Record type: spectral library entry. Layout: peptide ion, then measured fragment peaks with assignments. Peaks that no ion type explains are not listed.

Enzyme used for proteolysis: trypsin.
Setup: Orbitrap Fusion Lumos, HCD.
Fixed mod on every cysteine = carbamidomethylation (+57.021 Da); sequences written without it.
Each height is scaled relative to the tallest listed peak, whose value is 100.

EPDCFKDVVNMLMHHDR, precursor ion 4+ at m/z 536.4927
175.119	17	y(1)
209.092	28	b(2)-H2O
359.175	21	int(NML)
404.698	16	y(6)(2+)
427.204	22	y(3)
470.218	38	y(7)(2+)
527.239	93	y(8)(2+)
564.262	28	y(4)
576.773	39	y(9)(2+)
639.625	21	y(15)(3+)
683.821	26	y(11)(2+)
695.303	41	y(5)
808.387	33	y(6)
874.338	100	b(7)-H2O
973.405	81	b(8)-H2O
Conf.: 0.99

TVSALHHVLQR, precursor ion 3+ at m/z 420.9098
131.081	3	int(SA-CO)
158.092	3	y(1)-NH3
159.076	3	int(SA)
173.128	100	a(2)
175.118	16	y(1)
201.123	23	b(2)
237.134	2	int(HV)
251.150	4	int(LH)
270.144	2	b(3)-H2O
275.124	3	int(HH)
303.177	5	y(2)
322.186	3	int(ALH)
326.698	8	y(5)(2+)
395.227	25	y(6)(2+)
399.235	3	y(3)-NH3
409.218	9	int(SALH)
416.261	21	y(3)
451.768	9	y(7)(2+)
487.284	4	y(8)(2+)
515.329	28	y(4)
521.797	4	y(9)-H2O(2+)
530.803	41	y(9)(2+)
580.337	4	y(10)(2+)
652.387	49	y(5)
789.445	14	y(6)
Conf.: 0.99

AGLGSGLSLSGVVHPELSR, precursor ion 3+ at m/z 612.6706
175.118	31	y(1)
242.149	17	b(3)
258.144	15	int(LGS)
299.171	14	b(4)
497.275	24	y(9)(2+)
538.298	15	b(7)-H2O
540.792	41	y(10)(2+)
597.336	26	y(11)(2+)
601.329	100	y(5)
640.850	76	y(12)(2+)
697.391	23	y(13)(2+)
725.902	48	y(14)(2+)
738.388	61	y(6)
769.417	37	y(15)(2+)
797.929	71	y(16)(2+)
837.454	54	y(7)
993.546	33	y(9)
1080.576	61	y(10)
1280.691	16	y(12)
Conf.: 0.99

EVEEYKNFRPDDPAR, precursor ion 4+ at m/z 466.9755
175.118	38	y(1)
201.123	62	a(2)
343.208	100	y(3)
487.248	18	y(8)(2+)
540.592	80	b(13)(3+)
544.268	41	y(9)(2+)
546.258	18	y(13)(3+)
608.315	18	y(10)(2+)
608.818	26	y(10)(2+) iso1
Conf.: 0.99

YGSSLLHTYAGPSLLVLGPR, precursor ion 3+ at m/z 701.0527
175.119	27	y(1)
221.091	18	b(2)
329.193	52	y(3)
442.277	48	y(4)
541.345	79	y(5)
654.429	51	y(6)
658.818	21	b(13)-H2O(2+)
724.353	62	b(14)(2+)
724.853	100	b(14)(2+) iso1
854.548	21	y(8)
951.595	26	y(9)
969.544	16	y(19)(2+)
1008.616	21	y(10)
1079.655	19	y(11)
1093.534	18	b(10)
1150.547	28	b(11)
1316.628	14	b(13)-H2O
Conf.: 0.99